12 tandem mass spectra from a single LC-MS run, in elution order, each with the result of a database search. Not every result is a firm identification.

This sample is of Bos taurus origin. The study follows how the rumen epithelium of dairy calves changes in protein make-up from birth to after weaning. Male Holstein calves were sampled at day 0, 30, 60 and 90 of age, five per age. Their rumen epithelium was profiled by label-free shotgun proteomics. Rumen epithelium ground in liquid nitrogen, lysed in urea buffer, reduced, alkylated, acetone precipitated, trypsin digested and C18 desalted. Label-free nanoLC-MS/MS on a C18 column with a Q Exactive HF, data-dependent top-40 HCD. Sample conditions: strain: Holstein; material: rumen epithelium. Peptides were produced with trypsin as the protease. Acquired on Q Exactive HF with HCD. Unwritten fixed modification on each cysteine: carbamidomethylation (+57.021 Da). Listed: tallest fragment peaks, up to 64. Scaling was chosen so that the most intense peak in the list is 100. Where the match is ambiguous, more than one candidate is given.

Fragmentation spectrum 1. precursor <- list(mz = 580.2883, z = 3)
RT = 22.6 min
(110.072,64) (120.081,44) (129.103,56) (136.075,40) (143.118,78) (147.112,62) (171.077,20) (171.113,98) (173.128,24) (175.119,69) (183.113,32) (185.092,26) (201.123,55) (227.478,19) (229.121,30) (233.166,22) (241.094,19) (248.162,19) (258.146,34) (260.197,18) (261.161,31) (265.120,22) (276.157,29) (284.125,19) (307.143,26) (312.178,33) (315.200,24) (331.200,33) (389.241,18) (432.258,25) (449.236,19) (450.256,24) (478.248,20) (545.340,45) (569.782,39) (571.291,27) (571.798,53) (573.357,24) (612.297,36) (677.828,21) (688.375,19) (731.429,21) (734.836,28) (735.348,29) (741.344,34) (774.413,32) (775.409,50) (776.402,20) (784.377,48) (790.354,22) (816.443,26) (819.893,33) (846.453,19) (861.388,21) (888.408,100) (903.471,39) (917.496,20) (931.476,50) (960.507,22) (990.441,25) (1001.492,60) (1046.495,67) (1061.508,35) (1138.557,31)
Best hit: VAVDSQHLFEYHHR picked at isotope +1
Estimated probability: 99%
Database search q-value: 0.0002
Peak assignments:
mz,ion
175.119,y1
312.178,y2
449.236,y3
612.297,y4
741.344,y5
888.408,y6
1001.492,y7
1138.557,y8
569.782,y8++
734.836,y11++
784.377,y12++
819.893,y13++
171.113,b2
143.118,a2
110.072,imm(H)
120.081,imm(F)
136.075,imm(Y)

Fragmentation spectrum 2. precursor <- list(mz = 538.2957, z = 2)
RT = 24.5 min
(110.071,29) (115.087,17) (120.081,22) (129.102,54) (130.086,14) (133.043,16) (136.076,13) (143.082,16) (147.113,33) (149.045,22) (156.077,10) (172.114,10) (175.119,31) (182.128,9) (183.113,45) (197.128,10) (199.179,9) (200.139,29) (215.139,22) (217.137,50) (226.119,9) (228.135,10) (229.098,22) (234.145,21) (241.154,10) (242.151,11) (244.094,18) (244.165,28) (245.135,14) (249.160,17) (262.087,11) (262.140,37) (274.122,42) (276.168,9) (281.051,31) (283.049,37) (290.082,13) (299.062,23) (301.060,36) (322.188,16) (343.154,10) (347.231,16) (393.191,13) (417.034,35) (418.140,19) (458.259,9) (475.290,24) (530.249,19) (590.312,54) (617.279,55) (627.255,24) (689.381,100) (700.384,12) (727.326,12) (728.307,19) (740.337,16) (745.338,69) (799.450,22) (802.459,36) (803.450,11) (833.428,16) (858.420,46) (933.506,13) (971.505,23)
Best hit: AAMIVN[+0.9840]QLSK
Estimated probability: 98%
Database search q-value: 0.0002
Peak assignments:
mz,ion
147.113,y1
234.145,y2
347.231,y3
475.290,y4
590.312,y5
689.381,y6
802.459,y7
933.506,y8
143.082,b2
274.122,b3
129.102,y1-H2O
130.086,y1-NH3
458.259,y4-NH3
115.087,a2

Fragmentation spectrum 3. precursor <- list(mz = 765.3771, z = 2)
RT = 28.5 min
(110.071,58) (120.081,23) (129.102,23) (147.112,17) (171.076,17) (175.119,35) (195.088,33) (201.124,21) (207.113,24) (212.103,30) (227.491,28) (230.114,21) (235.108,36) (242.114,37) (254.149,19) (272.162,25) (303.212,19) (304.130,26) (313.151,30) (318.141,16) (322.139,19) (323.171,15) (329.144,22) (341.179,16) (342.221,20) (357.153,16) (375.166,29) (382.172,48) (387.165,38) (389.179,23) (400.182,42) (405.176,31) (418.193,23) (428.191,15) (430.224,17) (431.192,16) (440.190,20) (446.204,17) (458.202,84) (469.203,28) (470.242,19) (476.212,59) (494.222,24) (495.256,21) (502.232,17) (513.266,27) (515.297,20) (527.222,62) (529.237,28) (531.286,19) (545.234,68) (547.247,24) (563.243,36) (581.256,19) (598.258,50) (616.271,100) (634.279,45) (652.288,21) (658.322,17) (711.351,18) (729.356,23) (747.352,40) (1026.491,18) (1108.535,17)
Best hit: SGRGTGRGGGGGGGGGAPR picked at isotope +2
Estimated probability: 30%
Alternatives: HGLETQVMELQDK picked at isotope +2 [10%]; anything else [60%]
The evidence is split between these peptides.
Peak assignments, assuming the first:
mz,ion
175.119,y1
711.351,b8-H2O

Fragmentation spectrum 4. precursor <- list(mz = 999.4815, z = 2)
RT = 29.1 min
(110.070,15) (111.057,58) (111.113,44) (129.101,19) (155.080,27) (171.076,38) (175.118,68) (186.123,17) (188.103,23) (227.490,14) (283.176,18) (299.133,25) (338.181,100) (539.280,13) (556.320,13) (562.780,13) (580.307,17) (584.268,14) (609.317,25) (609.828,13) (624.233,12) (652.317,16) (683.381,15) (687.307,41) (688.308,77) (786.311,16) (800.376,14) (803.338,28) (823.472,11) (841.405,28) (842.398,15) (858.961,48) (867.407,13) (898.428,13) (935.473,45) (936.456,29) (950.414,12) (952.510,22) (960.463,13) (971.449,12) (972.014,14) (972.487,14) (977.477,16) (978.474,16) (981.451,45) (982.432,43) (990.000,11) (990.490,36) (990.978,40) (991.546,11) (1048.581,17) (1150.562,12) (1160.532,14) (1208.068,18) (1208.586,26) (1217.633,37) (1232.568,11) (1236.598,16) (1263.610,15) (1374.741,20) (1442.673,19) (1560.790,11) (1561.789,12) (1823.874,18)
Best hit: SGDRGETGPAGPAGPIGPVGAR and a sodium ion in place of a proton (+21.982 Da), position not fixed by the fragments
Estimated probability: 40%
Alternatives: anything else [60%]
Peak assignments:
mz,ion
175.118,y1
556.320,y6
823.472,y9
1048.581,y12
1374.741,y16
1560.790,y18
858.961,y19++
624.233,b6
1442.673,b16
1823.874,b21
990.490,parent-H2O++
990.978,parent-NH3++
1561.789,y18 M+1

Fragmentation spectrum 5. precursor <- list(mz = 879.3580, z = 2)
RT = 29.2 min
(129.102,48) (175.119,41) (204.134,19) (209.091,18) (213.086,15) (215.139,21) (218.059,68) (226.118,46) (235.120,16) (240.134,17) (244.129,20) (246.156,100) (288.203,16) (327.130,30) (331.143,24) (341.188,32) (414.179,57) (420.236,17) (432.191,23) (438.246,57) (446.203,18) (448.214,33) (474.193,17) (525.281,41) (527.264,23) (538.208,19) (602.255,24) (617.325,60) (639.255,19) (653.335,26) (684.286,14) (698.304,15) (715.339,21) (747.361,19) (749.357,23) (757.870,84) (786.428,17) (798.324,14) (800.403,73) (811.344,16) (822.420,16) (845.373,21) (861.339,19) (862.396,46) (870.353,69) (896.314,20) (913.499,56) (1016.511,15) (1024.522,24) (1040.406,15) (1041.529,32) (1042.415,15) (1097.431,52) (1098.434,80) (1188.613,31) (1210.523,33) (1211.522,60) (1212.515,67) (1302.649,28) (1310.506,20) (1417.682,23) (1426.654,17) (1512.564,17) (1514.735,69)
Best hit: SEELAVNDDLADSDAR + a calcium ion in place of two protons (+37.947 Da) (site open)
Estimated probability: 25%
Alternatives: anything else [75%]
Peak assignments:
mz,ion
175.119,y1
246.156,y2
448.214,y4
747.361,y7
862.396,y8
1310.506,b12
1512.564,b14
870.353,parent-H2O++

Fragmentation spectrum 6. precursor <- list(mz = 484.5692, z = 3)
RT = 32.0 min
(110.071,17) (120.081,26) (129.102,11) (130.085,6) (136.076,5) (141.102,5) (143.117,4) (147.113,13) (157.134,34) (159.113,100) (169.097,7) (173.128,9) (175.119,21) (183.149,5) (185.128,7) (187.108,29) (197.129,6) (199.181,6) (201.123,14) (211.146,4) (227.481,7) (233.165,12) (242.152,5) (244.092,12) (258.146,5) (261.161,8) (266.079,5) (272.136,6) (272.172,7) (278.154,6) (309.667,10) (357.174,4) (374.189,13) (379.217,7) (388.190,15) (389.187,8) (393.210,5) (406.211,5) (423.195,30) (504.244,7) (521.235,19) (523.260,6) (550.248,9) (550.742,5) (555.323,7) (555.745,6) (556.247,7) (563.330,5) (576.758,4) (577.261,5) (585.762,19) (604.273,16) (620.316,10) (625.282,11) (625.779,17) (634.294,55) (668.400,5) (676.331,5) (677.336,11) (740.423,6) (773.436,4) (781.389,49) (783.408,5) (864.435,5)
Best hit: ALPAAAIEGPAYNR, carrying a calcium ion in place of two protons (+37.947 Da) at an undetermined site
Estimated probability: 90%
Peak assignments:
mz,ion
175.119,y1
523.260,y4
620.316,y5
677.336,y6
550.248,y10++
585.762,y11++
634.294,y12++
423.195,y12+++
185.128,b2
272.136,y2-NH3
576.758,y11-H2O++
577.261,y11-NH3++
625.282,y12-H2O++
625.779,y12-NH3++
157.134,a2
136.076,imm(Y)

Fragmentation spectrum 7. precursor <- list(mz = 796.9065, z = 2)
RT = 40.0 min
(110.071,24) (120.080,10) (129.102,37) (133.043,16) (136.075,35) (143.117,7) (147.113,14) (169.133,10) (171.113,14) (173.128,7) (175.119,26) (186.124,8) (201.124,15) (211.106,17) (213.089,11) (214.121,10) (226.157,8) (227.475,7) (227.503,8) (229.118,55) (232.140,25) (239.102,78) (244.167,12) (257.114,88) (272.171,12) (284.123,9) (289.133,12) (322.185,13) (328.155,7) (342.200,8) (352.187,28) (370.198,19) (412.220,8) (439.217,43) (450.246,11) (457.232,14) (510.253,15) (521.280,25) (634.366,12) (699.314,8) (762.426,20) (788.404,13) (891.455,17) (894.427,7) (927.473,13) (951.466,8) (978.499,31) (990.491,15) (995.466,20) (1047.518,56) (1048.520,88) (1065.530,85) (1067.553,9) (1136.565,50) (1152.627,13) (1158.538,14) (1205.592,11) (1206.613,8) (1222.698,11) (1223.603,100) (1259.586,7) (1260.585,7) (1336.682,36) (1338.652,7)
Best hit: [+26.0157]-ETISASSEQLAQFR
Estimated probability: 90%
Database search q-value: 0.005
Peak assignments:
mz,ion
175.119,y1
322.185,y2
450.246,y3
521.280,y4
634.366,y5
762.426,y6
978.499,y8
1065.530,y9
1136.565,y10
1223.603,y11
1336.682,y12
257.114,b2
370.198,b3
457.232,b4
1047.518,y9-H2O
1205.592,y11-H2O
239.102,b2-H2O
352.187,b3-H2O
439.217,b4-H2O
510.253,b5-H2O
229.118,a2
342.200,a3
173.128,internal IS-CO
201.124,internal IS
120.080,imm(F)

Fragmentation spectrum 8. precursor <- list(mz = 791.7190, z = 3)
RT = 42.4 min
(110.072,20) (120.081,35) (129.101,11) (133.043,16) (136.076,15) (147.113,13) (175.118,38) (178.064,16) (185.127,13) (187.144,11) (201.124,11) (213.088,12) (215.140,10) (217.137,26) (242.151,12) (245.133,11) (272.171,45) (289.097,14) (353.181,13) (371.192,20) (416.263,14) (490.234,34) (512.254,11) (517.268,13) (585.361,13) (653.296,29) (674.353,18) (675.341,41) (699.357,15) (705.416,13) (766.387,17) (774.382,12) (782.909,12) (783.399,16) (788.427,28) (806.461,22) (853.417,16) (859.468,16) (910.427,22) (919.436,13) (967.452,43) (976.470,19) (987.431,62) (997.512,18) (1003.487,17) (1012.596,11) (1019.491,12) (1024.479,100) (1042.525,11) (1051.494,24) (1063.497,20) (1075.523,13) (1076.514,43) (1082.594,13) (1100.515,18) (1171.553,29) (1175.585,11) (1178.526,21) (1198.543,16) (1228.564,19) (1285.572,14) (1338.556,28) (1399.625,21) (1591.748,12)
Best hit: FLHNPAADQGFVGCALGSN[+0.9840]IQR
Estimated probability: 85%
Alternatives: anything else [15%]
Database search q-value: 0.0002
Peak assignments:
mz,ion
175.118,y1
416.263,y3
675.341,y6
788.427,y7
859.468,y8
1019.491,y9
1076.514,y10
1175.585,y11
512.254,b4
1051.494,b10
1198.543,b11
976.470,b9-H2O
242.151,internal ALG
289.097,internal GCA
110.072,imm(H)
120.081,imm(F)
133.043,imm(C(cam))

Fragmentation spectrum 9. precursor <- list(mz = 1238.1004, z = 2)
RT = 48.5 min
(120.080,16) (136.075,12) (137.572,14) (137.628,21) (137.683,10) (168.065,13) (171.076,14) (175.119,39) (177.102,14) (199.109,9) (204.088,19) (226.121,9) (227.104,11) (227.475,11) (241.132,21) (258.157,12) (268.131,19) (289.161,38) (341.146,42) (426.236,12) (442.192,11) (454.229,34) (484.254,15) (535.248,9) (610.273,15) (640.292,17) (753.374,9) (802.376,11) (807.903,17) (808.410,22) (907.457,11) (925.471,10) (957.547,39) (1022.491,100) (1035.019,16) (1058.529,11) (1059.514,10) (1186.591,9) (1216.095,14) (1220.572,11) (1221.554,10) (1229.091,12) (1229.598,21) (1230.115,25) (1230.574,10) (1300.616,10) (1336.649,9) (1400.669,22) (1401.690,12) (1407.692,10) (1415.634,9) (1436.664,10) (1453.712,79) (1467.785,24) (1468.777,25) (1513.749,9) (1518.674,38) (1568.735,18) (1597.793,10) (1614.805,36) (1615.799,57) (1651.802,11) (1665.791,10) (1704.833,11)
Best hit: TRPEFYLN[+0.9840]SYMDQQSVVGAIR
Estimated probability: 90%
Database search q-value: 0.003
Peak assignments:
mz,ion
175.119,y1
957.547,y9
1453.712,y13
1568.735,y14
258.157,b2
484.254,b4
907.457,b7
1022.491,b8
1518.674,b12
1186.591,y11-NH3
1436.664,y13-NH3
241.132,b2-NH3
1229.091,parent-H2O++
1229.598,parent-NH3++
120.080,imm(F)
136.075,imm(Y)

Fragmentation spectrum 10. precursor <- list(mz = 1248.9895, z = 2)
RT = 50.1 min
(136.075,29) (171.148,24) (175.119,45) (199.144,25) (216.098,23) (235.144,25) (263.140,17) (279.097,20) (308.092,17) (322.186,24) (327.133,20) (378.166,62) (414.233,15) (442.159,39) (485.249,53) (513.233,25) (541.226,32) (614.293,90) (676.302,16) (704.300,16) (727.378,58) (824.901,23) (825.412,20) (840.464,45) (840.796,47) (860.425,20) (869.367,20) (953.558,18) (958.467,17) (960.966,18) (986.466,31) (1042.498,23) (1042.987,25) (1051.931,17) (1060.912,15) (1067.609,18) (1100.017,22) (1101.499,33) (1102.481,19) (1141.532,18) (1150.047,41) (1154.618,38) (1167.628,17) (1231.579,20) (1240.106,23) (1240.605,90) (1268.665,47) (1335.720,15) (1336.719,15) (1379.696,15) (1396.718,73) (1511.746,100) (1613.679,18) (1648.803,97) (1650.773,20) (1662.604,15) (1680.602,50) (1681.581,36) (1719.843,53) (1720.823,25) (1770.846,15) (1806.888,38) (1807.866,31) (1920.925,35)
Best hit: VYDYYLPDEQATIQYSDSCE plus a calcium ion in place of two protons (+37.947 Da), site not determined
Estimated probability: 40%
Alternatives: anything else [60%]
Peak assignments:
mz,ion
308.092,y2
1680.602,y14
263.140,b2
378.166,b3
541.226,b4
704.300,b5
1662.604,y14-H2O
235.144,a2
513.233,a4
676.302,a5
136.075,imm(Y)

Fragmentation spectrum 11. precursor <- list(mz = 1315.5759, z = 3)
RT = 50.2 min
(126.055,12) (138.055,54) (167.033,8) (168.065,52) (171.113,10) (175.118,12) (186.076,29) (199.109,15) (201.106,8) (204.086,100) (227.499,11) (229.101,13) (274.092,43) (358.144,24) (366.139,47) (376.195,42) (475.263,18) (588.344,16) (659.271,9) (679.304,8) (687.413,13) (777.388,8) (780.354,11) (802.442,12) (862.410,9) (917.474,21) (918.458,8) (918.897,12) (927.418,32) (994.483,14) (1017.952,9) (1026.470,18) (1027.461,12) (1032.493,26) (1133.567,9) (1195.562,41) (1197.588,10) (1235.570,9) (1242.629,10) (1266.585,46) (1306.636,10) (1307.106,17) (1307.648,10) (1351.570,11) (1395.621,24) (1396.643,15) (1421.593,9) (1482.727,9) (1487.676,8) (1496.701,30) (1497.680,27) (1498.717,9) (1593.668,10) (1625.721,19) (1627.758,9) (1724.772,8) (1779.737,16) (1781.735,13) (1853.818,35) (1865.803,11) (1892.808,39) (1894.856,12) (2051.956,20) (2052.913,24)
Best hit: LTSYLSGCHSEDAGDEGLPTPMETEAYDDDVLVSGGR picked at isotope +1
Estimated probability: 99%
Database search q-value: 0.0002
Peak assignments:
mz,ion
175.118,y1
376.195,y4
475.263,y5
588.344,y6
687.413,y7
802.442,y8
917.474,y9
1032.493,y10
1195.562,y11
1266.585,y12
1395.621,y13
1496.701,y14
1625.721,y15
1853.818,y17
927.418,y17++
2051.956,y19
1026.470,y19++
1421.593,b13
1593.668,b15
1779.737,b17
1892.808,b18
918.897,y17-NH3++
1017.952,y19-NH3++
171.113,internal GL
199.109,internal PT
201.106,internal PM-CO
229.101,internal PM
358.144,internal PME
659.271,internal PMETEA

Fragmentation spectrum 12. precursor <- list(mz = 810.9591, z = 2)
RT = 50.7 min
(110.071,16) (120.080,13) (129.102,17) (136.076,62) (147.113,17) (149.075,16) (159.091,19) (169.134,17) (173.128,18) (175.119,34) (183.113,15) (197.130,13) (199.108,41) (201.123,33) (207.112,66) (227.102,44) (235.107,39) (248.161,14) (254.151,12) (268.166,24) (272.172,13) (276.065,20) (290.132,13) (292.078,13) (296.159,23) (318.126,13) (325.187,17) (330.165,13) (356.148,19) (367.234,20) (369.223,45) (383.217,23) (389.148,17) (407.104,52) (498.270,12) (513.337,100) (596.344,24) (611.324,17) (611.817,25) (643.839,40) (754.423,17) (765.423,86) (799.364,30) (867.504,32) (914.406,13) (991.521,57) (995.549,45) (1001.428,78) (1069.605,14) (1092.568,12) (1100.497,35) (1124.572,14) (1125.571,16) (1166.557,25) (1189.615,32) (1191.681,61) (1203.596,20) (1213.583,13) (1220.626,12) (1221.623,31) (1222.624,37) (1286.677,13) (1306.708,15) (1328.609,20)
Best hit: VTLDPVQLESHLLR picked at isotope +1
Estimated probability: 99%
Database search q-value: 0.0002
Peak assignments:
mz,ion
175.119,y1
754.423,y6
867.504,y7
1191.681,y10
596.344,y10++
1306.708,y11
201.123,b2
183.113,b2-H2O
173.128,a2
110.071,imm(H)